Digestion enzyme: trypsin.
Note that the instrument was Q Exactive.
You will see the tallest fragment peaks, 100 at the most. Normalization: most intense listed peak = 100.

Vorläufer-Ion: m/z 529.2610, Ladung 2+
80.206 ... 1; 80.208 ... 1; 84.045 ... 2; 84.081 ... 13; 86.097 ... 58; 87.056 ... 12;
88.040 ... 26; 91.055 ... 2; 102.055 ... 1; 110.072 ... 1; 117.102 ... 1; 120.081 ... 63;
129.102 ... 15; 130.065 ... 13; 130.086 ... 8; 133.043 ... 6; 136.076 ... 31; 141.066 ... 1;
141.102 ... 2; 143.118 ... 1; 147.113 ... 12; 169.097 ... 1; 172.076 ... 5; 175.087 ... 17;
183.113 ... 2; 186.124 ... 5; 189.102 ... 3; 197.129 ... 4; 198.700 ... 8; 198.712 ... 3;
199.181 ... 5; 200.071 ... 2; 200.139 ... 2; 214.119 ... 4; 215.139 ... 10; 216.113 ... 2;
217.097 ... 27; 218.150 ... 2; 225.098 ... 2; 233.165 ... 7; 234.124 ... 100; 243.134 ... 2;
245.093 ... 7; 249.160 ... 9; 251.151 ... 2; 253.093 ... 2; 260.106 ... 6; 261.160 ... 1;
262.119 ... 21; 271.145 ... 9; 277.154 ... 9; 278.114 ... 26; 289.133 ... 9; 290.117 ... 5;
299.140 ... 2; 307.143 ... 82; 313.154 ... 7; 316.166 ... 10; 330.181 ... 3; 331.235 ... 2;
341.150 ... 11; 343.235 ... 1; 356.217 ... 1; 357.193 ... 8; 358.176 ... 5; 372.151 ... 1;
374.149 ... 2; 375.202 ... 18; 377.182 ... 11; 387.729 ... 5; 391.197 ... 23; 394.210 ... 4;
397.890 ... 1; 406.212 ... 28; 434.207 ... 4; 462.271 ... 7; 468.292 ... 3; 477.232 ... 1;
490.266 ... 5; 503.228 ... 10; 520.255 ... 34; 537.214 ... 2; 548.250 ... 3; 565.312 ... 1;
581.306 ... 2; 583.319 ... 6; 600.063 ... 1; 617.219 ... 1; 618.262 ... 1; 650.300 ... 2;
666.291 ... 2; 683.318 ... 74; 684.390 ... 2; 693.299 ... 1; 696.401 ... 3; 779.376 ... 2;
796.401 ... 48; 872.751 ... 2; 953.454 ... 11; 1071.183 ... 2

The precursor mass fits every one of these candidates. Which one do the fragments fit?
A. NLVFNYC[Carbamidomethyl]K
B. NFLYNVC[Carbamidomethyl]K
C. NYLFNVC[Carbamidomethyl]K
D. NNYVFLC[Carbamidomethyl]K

Option B: NFLYNVC[Carbamidomethyl]K. Looking at matched b and y ions, we get 2 for A, 8 for B, 6 for C and 2 for D.

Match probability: 99%
Fragment annotation:
* 84.081 = immonium K-NH3
* 86.097 = immonium L/I
* 87.056 = a1
* 120.081 = immonium F
* 129.102 = y1-H2O
* 130.086 = y1-NH3
* 133.043 = immonium C(cam)
* 136.076 = immonium Y
* 147.113 = y1
* 186.124 = int NV-CO
* 214.119 = int NV
* 233.165 = int FL-CO
* 234.124 = a2
* 245.093 = b2-NH3
* 249.160 = int LY-CO
* 260.106 = int VC[Carbamidomethyl]
* 261.160 = int FL
* 262.119 = b2
* 277.154 = int LY
* 278.114 = int YN
* 289.133 = y2-H2O
* 290.117 = y2-NH3
* 307.143 = y2
* 357.193 = b3-H2O
* 358.176 = b3-NH3
* 374.149 = int NVC[Carbamidomethyl]
* 375.202 = b3
* 377.182 = int YNV
* 391.197 = int LYN
* 406.212 = y3
* 490.266 = int LYNV
* 503.228 = y4-NH3
* 520.255 = y4
* 537.214 = int YNVC[Carbamidomethyl]
* 666.291 = y5-NH3
* 683.318 = y5
* 779.376 = y6-NH3
* 796.401 = y6